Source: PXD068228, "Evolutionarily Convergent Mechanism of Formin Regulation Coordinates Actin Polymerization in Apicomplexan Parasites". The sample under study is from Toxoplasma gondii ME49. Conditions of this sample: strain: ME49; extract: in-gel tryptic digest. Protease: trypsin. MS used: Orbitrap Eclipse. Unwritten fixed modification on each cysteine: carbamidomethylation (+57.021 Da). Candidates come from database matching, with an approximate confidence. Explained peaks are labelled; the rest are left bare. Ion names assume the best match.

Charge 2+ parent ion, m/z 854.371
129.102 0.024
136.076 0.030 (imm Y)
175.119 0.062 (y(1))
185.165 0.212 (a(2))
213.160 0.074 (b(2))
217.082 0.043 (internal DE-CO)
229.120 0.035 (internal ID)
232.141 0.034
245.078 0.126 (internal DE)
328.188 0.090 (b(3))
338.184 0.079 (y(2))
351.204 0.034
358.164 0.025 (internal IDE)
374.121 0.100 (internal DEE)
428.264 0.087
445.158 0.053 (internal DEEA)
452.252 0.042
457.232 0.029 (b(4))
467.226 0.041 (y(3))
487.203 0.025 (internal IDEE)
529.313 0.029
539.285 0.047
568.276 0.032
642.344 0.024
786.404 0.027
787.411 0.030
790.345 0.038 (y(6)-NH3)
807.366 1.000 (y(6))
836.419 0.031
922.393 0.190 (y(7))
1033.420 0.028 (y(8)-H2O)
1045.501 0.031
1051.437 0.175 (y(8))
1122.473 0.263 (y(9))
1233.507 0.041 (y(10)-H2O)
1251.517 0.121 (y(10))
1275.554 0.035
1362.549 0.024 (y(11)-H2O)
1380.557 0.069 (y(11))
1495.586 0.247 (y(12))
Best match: VIDEEAEDPNEEYR - confident
Modifications: none; Bond coverage: 10 of 13; Organism: Toxoplasma gondii; Order taken from the database: V1-I2, P9-E11